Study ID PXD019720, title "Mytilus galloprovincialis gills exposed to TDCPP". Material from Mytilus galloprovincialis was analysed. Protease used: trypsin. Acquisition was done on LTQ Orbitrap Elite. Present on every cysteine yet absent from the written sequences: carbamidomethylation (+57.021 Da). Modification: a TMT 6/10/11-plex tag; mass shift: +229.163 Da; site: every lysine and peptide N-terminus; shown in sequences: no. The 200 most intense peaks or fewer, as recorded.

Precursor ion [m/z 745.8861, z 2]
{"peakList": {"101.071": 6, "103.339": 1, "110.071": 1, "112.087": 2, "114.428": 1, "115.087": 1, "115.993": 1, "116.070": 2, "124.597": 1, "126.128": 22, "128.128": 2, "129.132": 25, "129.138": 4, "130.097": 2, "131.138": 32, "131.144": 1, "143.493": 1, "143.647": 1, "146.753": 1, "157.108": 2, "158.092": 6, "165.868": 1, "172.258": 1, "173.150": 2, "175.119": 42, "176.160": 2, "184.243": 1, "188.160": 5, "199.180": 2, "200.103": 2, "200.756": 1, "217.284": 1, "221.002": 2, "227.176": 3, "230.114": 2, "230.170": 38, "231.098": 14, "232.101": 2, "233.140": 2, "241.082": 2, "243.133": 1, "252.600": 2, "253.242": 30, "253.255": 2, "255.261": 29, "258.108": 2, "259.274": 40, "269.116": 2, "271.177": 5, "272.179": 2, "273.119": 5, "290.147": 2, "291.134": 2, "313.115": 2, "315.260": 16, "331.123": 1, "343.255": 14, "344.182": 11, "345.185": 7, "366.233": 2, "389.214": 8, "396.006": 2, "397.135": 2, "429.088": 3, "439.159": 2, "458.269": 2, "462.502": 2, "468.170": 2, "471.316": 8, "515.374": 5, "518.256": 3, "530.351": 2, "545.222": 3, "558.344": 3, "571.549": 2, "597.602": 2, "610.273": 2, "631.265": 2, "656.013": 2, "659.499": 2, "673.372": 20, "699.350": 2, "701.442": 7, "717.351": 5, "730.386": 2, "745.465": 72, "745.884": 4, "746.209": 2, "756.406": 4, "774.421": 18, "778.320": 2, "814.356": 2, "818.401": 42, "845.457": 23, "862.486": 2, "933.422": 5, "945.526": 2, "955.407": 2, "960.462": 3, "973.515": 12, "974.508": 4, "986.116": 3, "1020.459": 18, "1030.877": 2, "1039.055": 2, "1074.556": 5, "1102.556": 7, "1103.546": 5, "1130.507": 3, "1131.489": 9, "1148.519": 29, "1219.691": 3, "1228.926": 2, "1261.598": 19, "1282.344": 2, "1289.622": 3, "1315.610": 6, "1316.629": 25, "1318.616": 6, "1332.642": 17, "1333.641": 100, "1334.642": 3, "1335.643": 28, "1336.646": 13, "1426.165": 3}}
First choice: IQSDTAQEVDR
Probability correct: 99%
PTMs: only the fixed ones | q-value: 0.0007 | Protein's organism: Mytilus galloprovincialis | Stretches of unproven order: none
Peaks accounted for:
y7: 818.401
y1: 175.119
whole tag: 230.170
tag reporter: 131.138
y10: 1148.519
tag reporter: 129.132
b6: 845.457
tag reporter: 126.128
b4: 673.372
b5: 774.421
y9: 1020.459
a1: 315.260
b1: 343.255
b7: 973.515
y10-NH3: 1131.489
y3: 389.214
b2: 471.316
b8: 1102.556
Imm-Q: 101.071
y1-NH3: 158.092
y6: 717.351
y2-NH3: 273.119
a8: 1074.556
y8: 933.422
tag reporter: 129.138
p++: 745.884
b5-H2O: 756.406
b3: 558.344
y10-H2O: 1130.507
y4: 518.256
a7: 945.526
y2: 290.147
QE internal: 258.108
QE-CO internal: 230.114
Imm-R-NH3: 112.087
a3: 530.351
AQ internal: 200.103
tag reporter: 128.128
y1-H2O: 157.108
QSD-H2O internal: 313.115
QSD internal: 331.123
tag reporter: 131.144